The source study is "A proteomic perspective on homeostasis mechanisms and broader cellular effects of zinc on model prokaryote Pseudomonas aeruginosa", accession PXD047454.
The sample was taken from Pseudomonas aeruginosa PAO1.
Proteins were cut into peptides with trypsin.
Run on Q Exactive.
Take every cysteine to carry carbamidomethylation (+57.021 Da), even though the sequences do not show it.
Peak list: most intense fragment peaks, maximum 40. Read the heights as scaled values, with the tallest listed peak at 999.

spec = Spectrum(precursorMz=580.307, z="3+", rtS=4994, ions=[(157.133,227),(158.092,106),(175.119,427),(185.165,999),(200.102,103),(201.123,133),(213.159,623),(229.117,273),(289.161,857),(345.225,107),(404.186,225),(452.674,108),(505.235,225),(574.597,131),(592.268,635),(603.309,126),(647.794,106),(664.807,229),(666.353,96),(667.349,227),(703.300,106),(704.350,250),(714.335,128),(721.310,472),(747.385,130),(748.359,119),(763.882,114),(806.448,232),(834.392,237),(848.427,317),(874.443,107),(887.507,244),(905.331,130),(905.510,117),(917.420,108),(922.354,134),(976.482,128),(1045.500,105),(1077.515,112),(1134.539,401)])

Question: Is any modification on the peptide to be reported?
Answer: No.

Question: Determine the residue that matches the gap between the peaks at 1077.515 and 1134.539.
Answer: Measured gap 57.024 versus residue mass 57.021: a match to glycine (G).

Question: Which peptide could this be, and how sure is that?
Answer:
  IVVVGHGGSVLESTDGGR (confidence 0.99)

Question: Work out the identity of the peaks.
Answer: 158.092 y1-NH3, 175.119 y1, 185.165 a2, 213.159 b2, 289.161 y3, 404.186 y4, 505.235 y5, 592.268 y6, 664.807 y14++, 703.300 y7-H2O, 714.335 y15++, 721.310 y7, 763.882 y16++, 806.448 b9, 834.392 y8, 887.507 b10-H2O, 905.510 b10, 1077.515 y11, 1134.539 y12

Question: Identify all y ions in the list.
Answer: y1, y3, y4, y5, y6, y7, y8, y11, y12, y14, y15 and y16.

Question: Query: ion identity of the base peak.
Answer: m/z 185.165 is labelled a2, which refers to the first 2 residues (IV), charge 1+, minus CO.

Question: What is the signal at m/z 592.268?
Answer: mz=592.268; ion=y6; description=the last 6 residues (STDGGR), charge 1+

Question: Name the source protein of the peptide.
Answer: Photosynthesis system II assembly factor Ycf48/Hcf136-like domain-containing protein (PA3080, Q9HZC8), residues 302 to 319.